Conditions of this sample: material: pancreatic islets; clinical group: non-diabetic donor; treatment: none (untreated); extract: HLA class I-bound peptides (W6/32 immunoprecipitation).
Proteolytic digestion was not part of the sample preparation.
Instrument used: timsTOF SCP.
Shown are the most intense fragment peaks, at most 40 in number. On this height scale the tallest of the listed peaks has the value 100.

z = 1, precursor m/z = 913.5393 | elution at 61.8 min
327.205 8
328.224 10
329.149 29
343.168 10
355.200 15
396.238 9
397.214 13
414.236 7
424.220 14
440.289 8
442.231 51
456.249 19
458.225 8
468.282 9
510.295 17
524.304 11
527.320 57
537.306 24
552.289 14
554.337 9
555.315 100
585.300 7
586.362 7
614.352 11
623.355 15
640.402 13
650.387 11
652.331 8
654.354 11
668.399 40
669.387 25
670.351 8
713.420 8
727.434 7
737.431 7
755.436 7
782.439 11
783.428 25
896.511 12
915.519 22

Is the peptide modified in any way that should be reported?
None to report.

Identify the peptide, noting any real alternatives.
LLDGGVINL 0.85; alternatively VEVQVLNI 0.10
More than one peptide fits the precursor and some of the fragments.

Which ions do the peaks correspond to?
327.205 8 int. VIN
328.224 10 ?
329.149 29 int. DGGV
343.168 10 ?
355.200 15 ?
396.238 9 ?
397.214 13 ?
414.236 7 ?
424.220 14 ?
440.289 8 y4-H2O
442.231 51 ?
456.249 19 b5
458.225 8 ?
468.282 9 ?
510.295 17 ?
524.304 11 ?
527.320 57 a6
537.306 24 b6-H2O
552.289 14 ?
554.337 9 ?
555.315 100 b6
585.300 7 ?
586.362 7 ?
614.352 11 ?
623.355 15 ?
640.402 13 a7
650.387 11 b7-H2O
652.331 8 ?
654.354 11 ?
668.399 40 b7
669.387 25 ?
670.351 8 y7-NH3
713.420 8 ?
727.434 7 ?
737.431 7 ?
755.436 7 ?
782.439 11 b8
783.428 25 y8-NH3
896.511 12 p-NH3
915.519 22 ?

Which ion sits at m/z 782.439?
At m/z 782.439: b8, corresponding to the first 8 residues (LLDGGVIN), charge 1+.

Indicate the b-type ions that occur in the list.
b5, b6, b7 and b8.

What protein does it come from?
Bifunctional 3'-phosphoadenosine 5'-phosphosulfate synthase 1 (PAPSS1, O43252), residues 296 to 304.